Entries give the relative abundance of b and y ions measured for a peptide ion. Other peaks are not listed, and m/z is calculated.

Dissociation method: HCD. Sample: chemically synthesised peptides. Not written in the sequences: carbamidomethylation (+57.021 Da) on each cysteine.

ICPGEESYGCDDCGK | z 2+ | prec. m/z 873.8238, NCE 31
mass=147.113; h=1; ann=y1
mass=204.134; h=3; ann=y2
mass=274.122; h=26; ann=b2
mass=364.165; h=13; ann=y3
mass=479.192; h=8; ann=y4
mass=594.219; h=6; ann=y5
mass=737.266; h=100; ann=y13++
mass=754.249; h=7; ann=y6
mass=811.271; h=29; ann=y7
mass=817.282; h=12; ann=y14++
mass=974.334; h=17; ann=y8
mass=1061.366; h=24; ann=y9
mass=1190.409; h=11; ann=y10
mass=1319.451; h=5; ann=y11
mass=1376.473; h=10; ann=y12
mass=1473.526; h=45; ann=y13

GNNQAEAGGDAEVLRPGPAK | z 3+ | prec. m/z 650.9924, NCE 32
mass=147.113; h=5; ann=y1
mass=172.072; h=16; ann=b2
mass=286.115; h=13; ann=b3
mass=414.173; h=5; ann=b4
mass=419.269; h=5; ann=y8++
mass=469.277; h=37; ann=y5
mass=483.790; h=6; ann=y9++
mass=485.210; h=6; ann=b5
mass=519.309; h=20; ann=y10++
mass=576.822; h=8; ann=y11++
mass=605.333; h=14; ann=y12++
mass=625.378; h=22; ann=y6
mass=633.844; h=77; ann=y13++
mass=669.362; h=100; ann=y14++
mass=733.884; h=77; ann=y15++
mass=738.462; h=38; ann=y7
mass=769.402; h=81; ann=y16++
mass=833.431; h=10; ann=y17++
mass=837.531; h=32; ann=y8
mass=890.453; h=8; ann=y18++
mass=966.573; h=25; ann=y9
mass=1037.610; h=22; ann=y10
mass=1152.637; h=8; ann=y11
mass=1209.659; h=8; ann=y12
mass=1266.680; h=17; ann=y13
mass=1337.717; h=8; ann=y14

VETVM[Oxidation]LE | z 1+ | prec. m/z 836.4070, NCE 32
mass=330.166; h=21; ann=b3
mass=408.180; h=100; ann=y3
mass=429.234; h=14; ann=b4
mass=507.248; h=16; ann=y4
mass=576.270; h=38; ann=b5
mass=608.296; h=17; ann=y5
mass=689.354; h=26; ann=b6

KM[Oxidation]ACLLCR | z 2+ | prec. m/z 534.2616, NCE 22
mass=175.119; h=10; ann=y1
mass=276.138; h=21; ann=b2
mass=335.150; h=8; ann=y2
mass=347.175; h=6; ann=b3
mass=448.234; h=9; ann=y3
mass=470.214; h=39; ann=y7++
mass=507.205; h=1; ann=b4
mass=561.318; h=9; ann=y4
mass=620.289; h=5; ann=b5
mass=721.348; h=13; ann=y5
mass=733.374; h=9; ann=b6
mass=792.385; h=67; ann=y6
mass=893.404; h=8; ann=b7
mass=939.421; h=100; ann=y7

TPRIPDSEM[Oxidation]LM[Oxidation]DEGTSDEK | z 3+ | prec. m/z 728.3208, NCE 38
mass=147.113; h=37; ann=y1
mass=199.108; h=7; ann=b2
mass=276.155; h=51; ann=y2
mass=355.209; h=23; ann=b3
mass=384.206; h=7; ann=b7++
mass=391.182; h=27; ann=y3
mass=448.727; h=21; ann=b8++
mass=468.293; h=37; ann=b4
mass=478.214; h=24; ann=y4
mass=522.245; h=42; ann=b9++
mass=579.262; h=10; ann=y5
mass=636.284; h=56; ann=y6
mass=680.373; h=59; ann=b6
mass=765.326; h=28; ann=y7
mass=767.405; h=25; ann=b7
mass=880.353; h=66; ann=y8
mass=896.447; h=100; ann=b8
mass=1027.388; h=10; ann=y9
mass=1043.483; h=37; ann=b9

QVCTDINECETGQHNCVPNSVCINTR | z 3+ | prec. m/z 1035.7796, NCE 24
mass=228.134; h=27; ann=b2
mass=388.165; h=13; ann=b3
mass=530.764; h=37; ann=y9++
mass=663.324; h=20; ann=y5
mass=717.324; h=7; ann=b6
mass=762.393; h=7; ann=y6
mass=878.404; h=17; ann=y15++
mass=928.928; h=17; ann=y16++
mass=960.409; h=23; ann=b8
mass=1023.409; h=7; ann=b17++
mass=1060.520; h=100; ann=y9
mass=1073.465; h=27; ann=y18++
mass=1137.986; h=17; ann=y19++
mass=1159.589; h=10; ann=y10
mass=1195.008; h=60; ann=y20++
mass=1251.550; h=13; ann=y21++
mass=1309.063; h=30; ann=y22++
mass=1319.620; h=10; ann=y11
mass=1359.587; h=23; ann=y23++
mass=1439.602; h=33; ann=y24++

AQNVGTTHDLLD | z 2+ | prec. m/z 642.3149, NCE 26
mass=134.045; h=5; ann=y1
mass=200.103; h=84; ann=b2
mass=247.129; h=28; ann=y2
mass=314.146; h=55; ann=b3
mass=413.214; h=28; ann=b4
mass=462.712; h=8; ann=b9++
mass=470.236; h=3; ann=b5
mass=475.240; h=2; ann=y4
mass=519.254; h=18; ann=b10++
mass=542.767; h=2; ann=y10++
mass=571.283; h=2; ann=b6
mass=575.796; h=13; ann=b11++
mass=606.796; h=4; ann=y11++
mass=612.299; h=10; ann=y5
mass=713.346; h=9; ann=y6
mass=809.390; h=3; ann=b8
mass=814.394; h=9; ann=y7
mass=871.416; h=100; ann=y8
mass=924.417; h=8; ann=b9
mass=970.484; h=27; ann=y9
mass=1037.501; h=48; ann=b10
mass=1084.527; h=83; ann=y10
mass=1150.585; h=4; ann=b11

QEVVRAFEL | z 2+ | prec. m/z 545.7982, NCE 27
mass=132.102; h=56; ann=y1
mass=258.108; h=28; ann=b2
mass=261.145; h=11; ann=y2
mass=357.177; h=12; ann=b3
mass=408.213; h=3; ann=y3
mass=415.730; h=1; ann=b7++
mass=417.248; h=2; ann=y7++
mass=456.245; h=1; ann=b4
mass=479.250; h=1; ann=y4
mass=480.251; h=31; ann=b8++
mass=612.346; h=4; ann=b5
mass=635.351; h=50; ann=y5
mass=683.383; h=5; ann=b6
mass=734.420; h=57; ann=y6
mass=830.452; h=13; ann=b7
mass=833.488; h=100; ann=y7
mass=959.495; h=15; ann=b8
mass=962.531; h=17; ann=y8

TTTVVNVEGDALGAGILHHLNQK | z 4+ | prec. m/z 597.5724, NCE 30
mass=147.113; h=7; ann=y1
mass=203.103; h=12; ann=b2
mass=275.171; h=4; ann=y2
mass=304.150; h=3; ann=b3
mass=389.214; h=10; ann=y3
mass=403.219; h=13; ann=b4
mass=434.254; h=2; ann=y12+++
mass=445.254; h=3; ann=y7++
mass=501.796; h=2; ann=y8++
mass=502.287; h=18; ann=b5
mass=530.307; h=15; ann=y9++
mass=565.825; h=14; ann=y10++
mass=594.336; h=100; ann=y11++
mass=616.330; h=16; ann=b6
mass=639.357; h=13; ann=y5
mass=650.878; h=39; ann=y12++
mass=686.396; h=23; ann=y13++
mass=715.398; h=12; ann=b7
mass=743.910; h=12; ann=y14++
mass=772.421; h=68; ann=y15++
mass=776.416; h=15; ann=y6
mass=836.942; h=33; ann=y16++
mass=886.476; h=8; ann=y17++
mass=889.500; h=12; ann=y7
mass=943.492; h=6; ann=b19++
mass=993.032; h=4; ann=y19++
mass=1002.584; h=1; ann=y8
mass=1016.490; h=4; ann=b10
mass=1042.566; h=4; ann=y20++
mass=1059.606; h=8; ann=y9
mass=1087.527; h=3; ann=b11
mass=1130.643; h=3; ann=y10
mass=1187.664; h=8; ann=y11

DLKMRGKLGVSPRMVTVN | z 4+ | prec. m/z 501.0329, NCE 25
mass=133.061; h=67; ann=y1
mass=229.118; h=2; ann=b2
mass=232.129; h=3; ann=y2
mass=395.897; h=1; ann=b11+++
mass=415.239; h=2; ann=b7++
mass=471.781; h=2; ann=b8++
mass=500.292; h=6; ann=b9++
mass=501.774; h=15; ann=y9++
mass=549.826; h=2; ann=b10++
mass=556.985; h=18; ann=b15+++
mass=590.667; h=100; ann=b16+++
mass=591.671; h=8; ann=y16+++
mass=593.342; h=3; ann=b11++
mass=623.690; h=81; ann=b17+++
mass=629.366; h=6; ann=y17+++
mass=644.355; h=1; ann=b5
mass=834.974; h=1; ann=b15++
mass=885.497; h=23; ann=b16++
mass=887.003; h=1; ann=y16++